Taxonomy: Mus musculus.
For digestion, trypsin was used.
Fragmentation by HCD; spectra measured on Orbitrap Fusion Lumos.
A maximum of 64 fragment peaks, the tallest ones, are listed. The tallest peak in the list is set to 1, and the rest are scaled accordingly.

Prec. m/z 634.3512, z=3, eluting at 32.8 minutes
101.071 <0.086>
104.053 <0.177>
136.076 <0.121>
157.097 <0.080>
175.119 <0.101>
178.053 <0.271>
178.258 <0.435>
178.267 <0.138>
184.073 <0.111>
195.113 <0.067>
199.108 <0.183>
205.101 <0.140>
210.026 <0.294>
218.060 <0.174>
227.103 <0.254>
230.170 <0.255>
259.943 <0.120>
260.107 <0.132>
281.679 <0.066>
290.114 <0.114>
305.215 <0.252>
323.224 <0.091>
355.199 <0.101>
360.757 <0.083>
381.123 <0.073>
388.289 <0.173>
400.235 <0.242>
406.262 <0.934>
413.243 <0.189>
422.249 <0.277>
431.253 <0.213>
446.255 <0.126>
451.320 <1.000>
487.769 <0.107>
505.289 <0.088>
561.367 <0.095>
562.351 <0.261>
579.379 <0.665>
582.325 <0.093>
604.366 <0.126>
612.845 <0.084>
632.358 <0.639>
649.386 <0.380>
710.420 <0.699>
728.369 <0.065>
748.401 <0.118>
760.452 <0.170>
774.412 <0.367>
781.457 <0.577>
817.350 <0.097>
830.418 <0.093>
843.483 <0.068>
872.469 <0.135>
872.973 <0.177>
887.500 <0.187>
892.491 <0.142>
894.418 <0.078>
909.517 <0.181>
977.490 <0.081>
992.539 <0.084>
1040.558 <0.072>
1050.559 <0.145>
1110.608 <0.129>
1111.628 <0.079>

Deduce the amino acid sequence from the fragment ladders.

The 3+ precursor ion, m/z 634.3512, has neutral mass 1900.032 Da.

The y-ion series, read from the C-terminus, with a start of 19.018 (water plus a proton):
y1 451.320: +432.302 = K(+304.21)
y2 579.379: +128.059 = Q
y3 710.420: +131.041 = M
y4 781.457: +71.037 = A
y5 909.517: +128.060 = Q
y6 1040.558: +131.041 = M
Beyond the last y ion, up to the whole peptide (MH+): 860.48 = a gap that this step does not resolve

b ions, from the N-terminus, starting at a proton (1.007):
b2 199.108: +198.101 = possibly P + T
b4 760.452: +561.344 = possibly E + K(+304.21)
b6 992.539: +232.087 = possibly M + T

The complement of y 1040.558 lies 101.04 from b 760.452: T

Partial sequence: [198.101 Da][561.344 Da]TMQAMQK[+304.2071].

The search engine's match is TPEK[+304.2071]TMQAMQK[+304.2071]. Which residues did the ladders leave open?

198.101 = TP (calculated 198.100)
561.344 = EK[+304.2071] (calculated 561.345)
The peptide's calculated mass is 1900.041 Da.

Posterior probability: 0.90
Fragment ions: 451.320 -> y1 | 710.420 -> y3 | 579.379 -> y2 | 781.457 -> y4 | 422.249 -> b5-18(2+) | 562.351 -> y2-17 | 305.215 -> tag ion | 431.253 -> b5(2+) | 199.108 -> b2 | 909.517 -> y5 | 104.053 -> M immonium | 760.452 -> b4 | 892.491 -> y5-17 | 487.769 -> b6-18(2+) | 561.367 -> y2-18 | 101.071 -> Q immonium | 992.539 -> b6 | 1040.558 -> y6 | 843.483 -> b5-18 | 281.679 -> y2-17(2+)